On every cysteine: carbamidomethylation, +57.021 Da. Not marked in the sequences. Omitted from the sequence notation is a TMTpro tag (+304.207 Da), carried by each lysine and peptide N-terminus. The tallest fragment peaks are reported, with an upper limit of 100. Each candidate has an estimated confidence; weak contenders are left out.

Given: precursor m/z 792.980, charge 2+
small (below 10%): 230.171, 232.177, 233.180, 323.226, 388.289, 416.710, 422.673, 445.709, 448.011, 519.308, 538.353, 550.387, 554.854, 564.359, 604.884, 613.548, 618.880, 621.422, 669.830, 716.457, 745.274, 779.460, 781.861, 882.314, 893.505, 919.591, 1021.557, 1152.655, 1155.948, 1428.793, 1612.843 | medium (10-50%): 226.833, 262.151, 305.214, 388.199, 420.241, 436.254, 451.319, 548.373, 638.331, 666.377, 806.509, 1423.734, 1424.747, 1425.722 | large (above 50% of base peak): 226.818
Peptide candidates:
* DVFINAGIK, probability 99%
Explained intensity: 26% | Bond coverage: 8 of 8 | Residues whose order the peaks leave open: none
Peak labels: 451.32 y1, 621.42 y3, 806.51 y5, 919.59 y6, 420.24 b1, 519.31 b2, 666.38 b3, 779.46 b4, 893.51 b5, 1021.56 b7, 305.21 cleaved tag

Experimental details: Digestion enzyme: trypsin. Data were collected on Orbitrap Fusion Lumos.